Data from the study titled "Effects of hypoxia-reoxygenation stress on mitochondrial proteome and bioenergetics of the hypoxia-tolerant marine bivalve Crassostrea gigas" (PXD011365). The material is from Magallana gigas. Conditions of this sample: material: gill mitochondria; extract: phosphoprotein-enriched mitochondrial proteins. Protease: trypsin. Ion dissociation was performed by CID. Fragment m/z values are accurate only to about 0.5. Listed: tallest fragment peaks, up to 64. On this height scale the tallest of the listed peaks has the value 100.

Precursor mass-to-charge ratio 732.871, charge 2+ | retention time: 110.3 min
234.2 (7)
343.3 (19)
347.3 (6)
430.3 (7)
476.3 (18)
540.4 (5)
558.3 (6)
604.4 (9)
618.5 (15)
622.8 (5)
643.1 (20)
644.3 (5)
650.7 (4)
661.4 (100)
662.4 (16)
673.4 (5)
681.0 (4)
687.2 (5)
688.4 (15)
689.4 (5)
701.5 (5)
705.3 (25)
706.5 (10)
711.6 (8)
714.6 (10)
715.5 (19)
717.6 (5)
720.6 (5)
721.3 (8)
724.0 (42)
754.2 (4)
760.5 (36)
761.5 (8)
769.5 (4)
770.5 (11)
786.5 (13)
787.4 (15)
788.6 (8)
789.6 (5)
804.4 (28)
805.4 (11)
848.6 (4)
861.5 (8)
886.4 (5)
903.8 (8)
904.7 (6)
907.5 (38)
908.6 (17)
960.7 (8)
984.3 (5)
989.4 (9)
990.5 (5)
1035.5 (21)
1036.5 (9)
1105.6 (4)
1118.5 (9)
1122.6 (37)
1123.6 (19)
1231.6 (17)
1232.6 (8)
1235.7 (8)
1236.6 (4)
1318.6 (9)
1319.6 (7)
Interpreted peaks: 234.2: y2 +SK | 347.3: y3 +L | 476.3: y4 +E | 604.4: y5 +Q | 661.4: y6 +G | 760.5: y7 +V | 907.5: y8 +F | 1035.5: y9 +Q | 1122.6: y10 +S | 1235.7: y11 +L | 618.5: y11(2+) | 343.3: b3 +NDL | 430.3: b4 +S | 558.3: b5 +Q | 705.3: b6 +F | 804.4: b7 +V | 861.5: b8 +G | 989.4: b9 +Q | 1118.5: b10 +E | 1231.6: b11 +L | 1318.6: b12 +S | 1105.6: y10-17 | 540.4: b5-18 | 687.2: b6-18 | 688.4: b6-17 | 787.4: b7-17 | 724.0: parent-18(2+) | 662.4: y6 isotope | 689.4: b6-17 isotope | 706.5: b6 isotope | 761.5: y7 isotope | 788.6: b7-17 isotope | 805.4: b7 isotope | 908.6: y8 isotope | 990.5: b9 isotope | 1036.5: y9 isotope | 1123.6: y10 isotope | 1232.6: b11 isotope | 1236.6: y11 isotope | 1319.6: b12 isotope
Rank 1: NDLSQFVGQELSK
Reliability: high, 99%
Theoretical neutral mass: 1463.7256 Da | Share of listed intensity explained: 78% | Cleavages seen: 11 of 12 | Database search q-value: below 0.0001 | Source protein: Electron transfer flavoprotein subunit alpha (A0A8W8HS69) | Organism: Magallana gigas